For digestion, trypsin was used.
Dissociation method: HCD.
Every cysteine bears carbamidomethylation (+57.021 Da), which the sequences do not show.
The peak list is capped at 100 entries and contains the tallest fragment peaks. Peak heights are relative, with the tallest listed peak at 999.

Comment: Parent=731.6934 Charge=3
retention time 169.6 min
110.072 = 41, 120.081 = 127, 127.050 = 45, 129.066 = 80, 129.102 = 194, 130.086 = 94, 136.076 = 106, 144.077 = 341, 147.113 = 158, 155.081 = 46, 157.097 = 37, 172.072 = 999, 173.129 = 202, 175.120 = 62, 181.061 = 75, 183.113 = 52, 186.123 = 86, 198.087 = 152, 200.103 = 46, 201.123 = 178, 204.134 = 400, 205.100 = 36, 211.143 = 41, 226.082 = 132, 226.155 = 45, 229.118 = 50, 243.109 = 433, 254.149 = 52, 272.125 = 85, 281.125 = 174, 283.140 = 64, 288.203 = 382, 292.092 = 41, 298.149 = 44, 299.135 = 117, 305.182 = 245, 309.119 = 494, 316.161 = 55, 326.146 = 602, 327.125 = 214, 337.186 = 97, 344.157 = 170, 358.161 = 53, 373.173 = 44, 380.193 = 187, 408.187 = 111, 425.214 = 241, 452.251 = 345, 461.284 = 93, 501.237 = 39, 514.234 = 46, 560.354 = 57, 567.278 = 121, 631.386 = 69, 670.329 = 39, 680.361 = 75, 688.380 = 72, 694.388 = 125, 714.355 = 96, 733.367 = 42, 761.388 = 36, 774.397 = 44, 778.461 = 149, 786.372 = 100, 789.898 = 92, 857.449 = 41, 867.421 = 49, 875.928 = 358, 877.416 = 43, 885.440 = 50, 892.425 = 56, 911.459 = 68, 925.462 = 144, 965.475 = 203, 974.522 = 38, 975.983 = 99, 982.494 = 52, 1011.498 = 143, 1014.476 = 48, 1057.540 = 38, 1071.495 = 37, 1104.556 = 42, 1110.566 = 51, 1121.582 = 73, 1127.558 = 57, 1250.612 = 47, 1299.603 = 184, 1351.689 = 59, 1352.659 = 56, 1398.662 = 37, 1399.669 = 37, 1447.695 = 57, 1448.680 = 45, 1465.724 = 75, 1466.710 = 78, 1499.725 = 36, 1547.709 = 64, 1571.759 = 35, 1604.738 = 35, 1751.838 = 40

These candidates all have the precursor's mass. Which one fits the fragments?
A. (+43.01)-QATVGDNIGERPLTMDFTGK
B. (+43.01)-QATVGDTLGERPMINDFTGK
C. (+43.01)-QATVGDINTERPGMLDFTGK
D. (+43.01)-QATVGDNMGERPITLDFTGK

C.

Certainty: 99%
What each peak is:
  120.081 immonium F
  129.102 y1-H2O
  130.086 y1-NH3
  144.077 a1
  147.113 y1
  155.081 int(PG)
  157.097 int(VG)
  172.072 b1
  173.129 int(TV-CO)
  183.113 int(TV-H2O)
  186.123 y2-H2O
  201.123 int(TV)
  204.134 y2
  226.082 b2-NH3
  229.118 int(DI)
  243.109 b2
  272.125 int(VGD)
  305.182 y3
  316.161 a3
  326.146 b3-H2O
  327.125 b3-NH3
  344.157 b3
  373.173 int(TVGD)
  425.214 b4-H2O
  452.251 y4
  514.234 int(PGMLD)
  567.278 y5
  680.361 y6
  733.367 y13²⁺
  789.898 y14²⁺
  867.421 y16-NH3²⁺
  875.928 y16²⁺
  925.462 y17²⁺
  965.475 y9
  975.983 y18²⁺
  1011.498 y19²⁺
  1104.556 y10-NH3
  1121.582 y10
  1250.612 y11
  1447.695 y13-H2O
  1448.680 y13-NH3
  1465.724 y13